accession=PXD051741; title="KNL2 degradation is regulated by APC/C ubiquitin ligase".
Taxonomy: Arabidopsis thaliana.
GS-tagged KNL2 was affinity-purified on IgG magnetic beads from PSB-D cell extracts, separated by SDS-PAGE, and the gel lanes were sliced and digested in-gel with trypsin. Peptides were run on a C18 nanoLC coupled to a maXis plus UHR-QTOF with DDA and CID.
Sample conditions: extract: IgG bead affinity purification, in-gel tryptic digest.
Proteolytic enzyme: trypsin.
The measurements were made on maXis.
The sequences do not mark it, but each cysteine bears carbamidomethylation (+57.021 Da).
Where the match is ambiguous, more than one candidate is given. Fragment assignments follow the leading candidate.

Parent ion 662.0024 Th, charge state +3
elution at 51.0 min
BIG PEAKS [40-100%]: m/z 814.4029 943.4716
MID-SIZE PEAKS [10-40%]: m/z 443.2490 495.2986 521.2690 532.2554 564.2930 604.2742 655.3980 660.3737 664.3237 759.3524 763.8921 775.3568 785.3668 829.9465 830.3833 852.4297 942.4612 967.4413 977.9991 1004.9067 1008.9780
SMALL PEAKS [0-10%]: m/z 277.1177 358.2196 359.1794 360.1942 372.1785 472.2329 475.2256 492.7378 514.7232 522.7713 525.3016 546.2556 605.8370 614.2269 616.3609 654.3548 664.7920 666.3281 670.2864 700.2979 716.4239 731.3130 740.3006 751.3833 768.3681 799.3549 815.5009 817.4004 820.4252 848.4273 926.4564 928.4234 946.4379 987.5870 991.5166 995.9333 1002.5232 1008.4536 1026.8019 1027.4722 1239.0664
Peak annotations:
475.2256 y4
359.1794 y6^2 +LE
814.4029 y7 +P
942.4612 y8 +Q
521.2690 y9^2 +V
759.3524 b7
830.3833 b8 +A
943.4716 b9 +L
Peptide: ADKDSIEALVQPLENADR, fairly confident, 90%
Modifications: none
Molecular formula: C83H138N24O32
Theoretical neutral mass: 1982.9909 Da
Bond coverage: 7 of 17
Neutral mass: 1982.985 Da
Stretches of unproven order: A1-E7, L13-E14, N15-R18